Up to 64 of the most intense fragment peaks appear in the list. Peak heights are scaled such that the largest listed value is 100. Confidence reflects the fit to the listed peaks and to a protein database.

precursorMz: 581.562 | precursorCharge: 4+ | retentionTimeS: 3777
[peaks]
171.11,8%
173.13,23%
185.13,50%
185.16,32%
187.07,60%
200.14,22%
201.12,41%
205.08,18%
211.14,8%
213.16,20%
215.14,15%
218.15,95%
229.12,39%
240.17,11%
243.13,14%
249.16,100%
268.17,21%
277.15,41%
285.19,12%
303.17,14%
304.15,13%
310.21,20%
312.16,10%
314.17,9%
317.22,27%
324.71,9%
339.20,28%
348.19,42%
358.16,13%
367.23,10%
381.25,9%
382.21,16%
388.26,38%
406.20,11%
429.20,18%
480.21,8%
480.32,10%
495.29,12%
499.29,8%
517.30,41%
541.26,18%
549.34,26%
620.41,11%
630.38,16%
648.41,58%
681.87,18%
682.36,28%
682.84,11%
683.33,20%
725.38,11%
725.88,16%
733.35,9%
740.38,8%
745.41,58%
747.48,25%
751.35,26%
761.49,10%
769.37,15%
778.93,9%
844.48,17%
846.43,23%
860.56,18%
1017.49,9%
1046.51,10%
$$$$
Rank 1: ALYIESLGNPGINIVDIEAVAK with an aluminium ion in place of three protons (+23.958 Da); the site is not settled
Confidence: weak
Next best: -
Observed mass: 2322.219 Da
Labelled peaks:
218.15	y2 +AK
317.22	y3 +V
388.26	y4 +A
517.30	y5 +E
630.38	y6 +I
769.37	y7 +D(al)
681.87	y13++
185.13	b2 +AL
348.19	b3 +Y
200.14	y2-H2O
201.12	y2-NH3
499.29	y5-H2O
751.35	y7-H2O
268.17	PGI internal
314.17	IEA internal
382.21	LGNP internal
406.20	YIE internal
495.29	PGINI internal
682.36	y13++ M+1

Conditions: Experimental condition: organism: SEM1b microbial consortium (Ruminiclostridium thermocellum, Coprothermobacter proteolyticus, Methanothermobacter thermautotrophicus and others); material: cells from culture; medium: spruce cellulose medium; time: 23 h. Proteolysis: trypsin. The fragmentation method was HCD, and the measurements were made on Q Exactive.